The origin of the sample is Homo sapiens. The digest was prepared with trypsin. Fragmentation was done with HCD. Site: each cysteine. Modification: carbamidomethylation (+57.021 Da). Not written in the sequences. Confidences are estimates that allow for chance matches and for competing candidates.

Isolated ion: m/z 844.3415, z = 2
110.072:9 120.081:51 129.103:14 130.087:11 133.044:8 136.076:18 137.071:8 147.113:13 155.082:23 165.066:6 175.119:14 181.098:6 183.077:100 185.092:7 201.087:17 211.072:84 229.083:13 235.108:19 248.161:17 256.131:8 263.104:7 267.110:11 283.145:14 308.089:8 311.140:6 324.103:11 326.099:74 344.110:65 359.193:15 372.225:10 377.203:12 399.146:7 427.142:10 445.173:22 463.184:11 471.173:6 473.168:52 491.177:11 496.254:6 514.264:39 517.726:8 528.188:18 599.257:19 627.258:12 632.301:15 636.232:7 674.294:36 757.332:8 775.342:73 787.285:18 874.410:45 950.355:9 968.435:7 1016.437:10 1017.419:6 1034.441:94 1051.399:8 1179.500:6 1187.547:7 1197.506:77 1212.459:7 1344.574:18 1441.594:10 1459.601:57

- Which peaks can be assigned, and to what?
  147.113: y1
248.161: y2
377.203: y3
514.264: y4
674.294: y5
775.342: y6
874.410: y7
1034.441: y8
517.726: y8 2+
1197.506: y9
599.257: y9 2+
1344.574: y10
1459.601: y11
229.083: b2
344.110: b3
491.177: b4
129.103: y1-H2O
130.087: y1-NH3
359.193: y3-H2O
496.254: y4-H2O
757.332: y6-H2O
1016.437: y8-H2O
1017.419: y8-NH3
1179.500: y9-H2O
1441.594: y11-H2O
211.072: b2-H2O
326.099: b3-H2O
473.168: b4-H2O
636.232: b5-H2O
201.087: a2
463.184: a4
235.108: internal DF-CO
263.104: internal DF
267.110: internal HE
283.145: internal FY-CO
311.140: internal FY
324.103: internal YC
399.146: internal TCH
427.142: internal CHE
471.173: internal FYC
528.188: internal TCHE
110.072: immonium H
120.081: immonium F
133.044: immonium C(cam)
136.076: immonium Y

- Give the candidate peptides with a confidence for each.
  1) [+42.0106]-GEDFYCVTCHETK (near certain, 99%)